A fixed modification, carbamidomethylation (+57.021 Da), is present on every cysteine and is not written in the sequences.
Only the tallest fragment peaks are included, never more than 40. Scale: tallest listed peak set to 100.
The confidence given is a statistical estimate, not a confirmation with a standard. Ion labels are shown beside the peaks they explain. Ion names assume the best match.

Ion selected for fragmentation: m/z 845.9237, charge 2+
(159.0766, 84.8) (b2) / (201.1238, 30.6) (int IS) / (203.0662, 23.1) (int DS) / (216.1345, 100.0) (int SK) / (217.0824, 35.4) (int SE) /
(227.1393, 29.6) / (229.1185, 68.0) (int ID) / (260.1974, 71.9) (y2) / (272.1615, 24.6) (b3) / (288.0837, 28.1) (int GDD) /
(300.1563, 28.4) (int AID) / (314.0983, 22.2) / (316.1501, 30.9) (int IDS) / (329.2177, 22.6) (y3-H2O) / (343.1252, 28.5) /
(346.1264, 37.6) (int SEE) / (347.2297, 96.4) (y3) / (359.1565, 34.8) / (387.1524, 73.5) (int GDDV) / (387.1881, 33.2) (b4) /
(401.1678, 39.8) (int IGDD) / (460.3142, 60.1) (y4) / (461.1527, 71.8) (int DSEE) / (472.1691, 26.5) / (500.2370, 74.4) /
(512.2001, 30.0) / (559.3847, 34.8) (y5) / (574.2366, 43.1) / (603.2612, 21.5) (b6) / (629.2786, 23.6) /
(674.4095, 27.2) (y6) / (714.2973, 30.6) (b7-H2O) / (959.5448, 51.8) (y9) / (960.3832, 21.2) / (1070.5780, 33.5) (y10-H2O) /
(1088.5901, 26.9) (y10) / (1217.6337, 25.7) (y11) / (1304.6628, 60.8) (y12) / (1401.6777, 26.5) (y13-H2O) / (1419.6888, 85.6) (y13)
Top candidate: SAIDSEEIGDDVISKL
Reliability: 99%
Modifications: none
Elemental formula: C71H119N17O30
Monoisotopic mass: 1689.8309 Da
Cleavages seen: 11 of 15
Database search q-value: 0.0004
Protein: La-related protein 1 (larp-1, D5MCN2)
Protein positions: 788-803
Species: Caenorhabditis elegans

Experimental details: Organism: Caenorhabditis elegans. The sample: strain: syp-4::ha(ie29); gfp::cosa-1(meIs8); genotype: HA-tagged SYP-4, GFP-tagged COSA-1; material: meiotic nuclei from germline; time: young adult (48 hours after L1); medium: peptone-enriched nematode growth medium with E. coli OP50; treatment: bait: anti-HA antibody (SYP-4::HA); extract: anti-HA immunoprecipitation, in-gel digestion. enzyme=chymotrypsin.